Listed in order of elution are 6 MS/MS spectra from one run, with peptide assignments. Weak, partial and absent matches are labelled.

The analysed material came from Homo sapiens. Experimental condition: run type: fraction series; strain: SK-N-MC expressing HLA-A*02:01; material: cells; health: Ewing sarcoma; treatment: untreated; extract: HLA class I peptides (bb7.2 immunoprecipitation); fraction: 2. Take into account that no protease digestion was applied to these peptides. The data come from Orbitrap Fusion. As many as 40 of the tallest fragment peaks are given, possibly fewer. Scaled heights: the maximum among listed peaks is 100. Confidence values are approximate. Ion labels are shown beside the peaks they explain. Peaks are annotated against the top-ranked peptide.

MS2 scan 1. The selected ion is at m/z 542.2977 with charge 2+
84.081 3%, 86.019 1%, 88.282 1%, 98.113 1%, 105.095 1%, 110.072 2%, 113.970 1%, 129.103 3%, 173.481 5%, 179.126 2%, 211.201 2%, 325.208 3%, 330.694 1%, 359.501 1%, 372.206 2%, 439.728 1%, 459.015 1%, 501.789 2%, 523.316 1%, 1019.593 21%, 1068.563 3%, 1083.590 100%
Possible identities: no peptide assigned
Neutral mass: 1082.581 Da

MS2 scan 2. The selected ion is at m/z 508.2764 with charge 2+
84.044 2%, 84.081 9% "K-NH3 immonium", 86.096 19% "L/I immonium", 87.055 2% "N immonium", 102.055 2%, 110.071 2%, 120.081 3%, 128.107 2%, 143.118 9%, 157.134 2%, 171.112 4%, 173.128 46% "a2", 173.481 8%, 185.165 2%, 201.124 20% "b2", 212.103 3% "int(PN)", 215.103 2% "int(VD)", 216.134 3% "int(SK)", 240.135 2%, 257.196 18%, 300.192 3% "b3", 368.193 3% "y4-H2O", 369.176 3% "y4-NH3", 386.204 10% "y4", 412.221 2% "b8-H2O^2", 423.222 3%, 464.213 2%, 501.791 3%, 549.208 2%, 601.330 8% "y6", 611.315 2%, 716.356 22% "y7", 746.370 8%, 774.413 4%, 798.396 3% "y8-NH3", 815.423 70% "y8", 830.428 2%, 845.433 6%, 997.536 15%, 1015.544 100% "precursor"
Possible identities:
#1 SIVDSKPNGV | good
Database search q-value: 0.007 | Protein: HMG domain-containing protein 3 (HMGXB3, Q12766) | Neutral mass: 1014.538 Da

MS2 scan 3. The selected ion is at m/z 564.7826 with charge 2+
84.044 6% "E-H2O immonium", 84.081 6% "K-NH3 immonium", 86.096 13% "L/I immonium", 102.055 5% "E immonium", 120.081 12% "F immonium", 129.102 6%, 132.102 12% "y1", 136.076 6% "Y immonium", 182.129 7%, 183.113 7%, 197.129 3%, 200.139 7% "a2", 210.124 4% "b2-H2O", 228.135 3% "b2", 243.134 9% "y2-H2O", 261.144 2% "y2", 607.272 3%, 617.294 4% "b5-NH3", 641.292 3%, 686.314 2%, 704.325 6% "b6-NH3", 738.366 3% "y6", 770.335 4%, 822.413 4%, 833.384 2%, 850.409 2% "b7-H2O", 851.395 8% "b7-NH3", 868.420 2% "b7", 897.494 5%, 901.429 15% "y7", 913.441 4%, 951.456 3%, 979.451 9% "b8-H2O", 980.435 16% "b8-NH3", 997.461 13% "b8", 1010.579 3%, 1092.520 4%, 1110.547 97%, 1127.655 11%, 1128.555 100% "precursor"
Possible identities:
#1 QVYKDSFEL | good
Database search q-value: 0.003 | Protein: Cullin-4A (CUL4A, Q13619) | Neutral mass: 1127.551 Da

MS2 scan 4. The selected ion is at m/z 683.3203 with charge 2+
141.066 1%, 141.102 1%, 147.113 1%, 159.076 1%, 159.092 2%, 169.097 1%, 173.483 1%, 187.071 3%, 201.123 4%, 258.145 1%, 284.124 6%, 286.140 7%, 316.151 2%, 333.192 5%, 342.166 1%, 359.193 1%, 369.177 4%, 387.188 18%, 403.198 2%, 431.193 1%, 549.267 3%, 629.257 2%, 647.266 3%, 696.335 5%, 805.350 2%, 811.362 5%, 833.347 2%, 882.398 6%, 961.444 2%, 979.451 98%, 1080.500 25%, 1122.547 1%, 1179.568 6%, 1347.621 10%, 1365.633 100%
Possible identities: not identified
Neutral mass: 1364.626 Da

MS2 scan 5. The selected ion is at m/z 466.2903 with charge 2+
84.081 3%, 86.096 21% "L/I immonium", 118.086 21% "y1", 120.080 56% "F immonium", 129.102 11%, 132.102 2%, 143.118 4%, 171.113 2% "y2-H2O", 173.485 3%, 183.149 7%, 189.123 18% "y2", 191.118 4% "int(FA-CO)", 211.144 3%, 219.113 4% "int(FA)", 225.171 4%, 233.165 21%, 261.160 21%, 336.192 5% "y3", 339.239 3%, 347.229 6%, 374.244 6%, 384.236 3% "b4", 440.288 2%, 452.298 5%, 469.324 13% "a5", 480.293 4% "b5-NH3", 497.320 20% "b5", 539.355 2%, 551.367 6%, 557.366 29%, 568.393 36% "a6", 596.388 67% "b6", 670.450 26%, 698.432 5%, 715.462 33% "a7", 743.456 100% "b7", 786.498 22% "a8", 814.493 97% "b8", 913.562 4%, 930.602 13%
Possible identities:
#1 RIGGLVFAV | good
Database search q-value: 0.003 | Protein: FXYD domain-containing ion transport regulator 6 (FXYD6, Q9H0Q3) | Neutral mass: 930.566 Da
Another precursor seems to contribute: FLLPIKTV [z=2] - b2 261.160, y3 347.229, b3 374.244, y5 557.366, y6 670.450

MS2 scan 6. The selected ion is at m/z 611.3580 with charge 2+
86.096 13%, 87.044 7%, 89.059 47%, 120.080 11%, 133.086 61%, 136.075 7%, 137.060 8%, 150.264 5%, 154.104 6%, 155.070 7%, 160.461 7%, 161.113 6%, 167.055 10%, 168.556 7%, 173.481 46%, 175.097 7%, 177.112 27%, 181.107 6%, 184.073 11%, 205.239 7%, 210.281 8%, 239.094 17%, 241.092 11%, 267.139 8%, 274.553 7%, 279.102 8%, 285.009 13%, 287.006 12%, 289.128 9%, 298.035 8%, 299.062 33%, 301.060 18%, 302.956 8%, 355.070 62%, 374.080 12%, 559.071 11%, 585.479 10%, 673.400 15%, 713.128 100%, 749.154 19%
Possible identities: unidentified
Neutral mass: 1220.701 Da